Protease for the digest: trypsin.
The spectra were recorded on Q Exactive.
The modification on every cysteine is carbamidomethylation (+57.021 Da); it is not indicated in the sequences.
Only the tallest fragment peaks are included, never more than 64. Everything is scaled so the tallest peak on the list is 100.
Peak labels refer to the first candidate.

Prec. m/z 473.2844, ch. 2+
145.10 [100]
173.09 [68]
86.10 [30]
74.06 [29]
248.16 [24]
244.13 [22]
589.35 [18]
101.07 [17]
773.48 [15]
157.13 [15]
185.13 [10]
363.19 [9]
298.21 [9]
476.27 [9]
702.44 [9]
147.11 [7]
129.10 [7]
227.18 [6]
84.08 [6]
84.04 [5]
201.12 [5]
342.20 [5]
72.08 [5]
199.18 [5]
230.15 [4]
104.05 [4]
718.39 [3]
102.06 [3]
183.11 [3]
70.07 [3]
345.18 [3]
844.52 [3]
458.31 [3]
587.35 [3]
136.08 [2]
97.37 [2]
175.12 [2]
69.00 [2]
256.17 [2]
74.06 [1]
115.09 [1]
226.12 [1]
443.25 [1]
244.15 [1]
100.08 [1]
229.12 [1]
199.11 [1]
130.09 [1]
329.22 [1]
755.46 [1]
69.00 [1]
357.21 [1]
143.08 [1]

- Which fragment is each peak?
  147.11  y1
248.16  y2
363.19  y3
476.27  y4
589.35  y5
702.44  y6
773.48  y7
844.52  y8
173.09  b2
244.13  b3
357.21  b4
129.10  y1-H2O
130.09  y1-NH3
230.15  y2-H2O
345.18  y3-H2O
755.46  y7-H2O
226.12  b3-H2O
74.06  a1
145.10  a2
329.22  a4
115.09  internal AA-CO
143.08  internal AA
157.13  internal AI-CO
185.13  internal AI
199.18  internal IL-CO
201.12  internal LD-CO
227.18  internal IL
229.12  internal LD
256.17  internal AAI
298.21  internal AIL
342.20  internal LLD
443.25  internal LLDT
84.08  immonium K-NH3
86.10  immonium L/I

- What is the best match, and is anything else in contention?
  * TAAILLDTK	99%

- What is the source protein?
  Pyruvate kinase I (pykF, P0AD62), residues 60 to 68.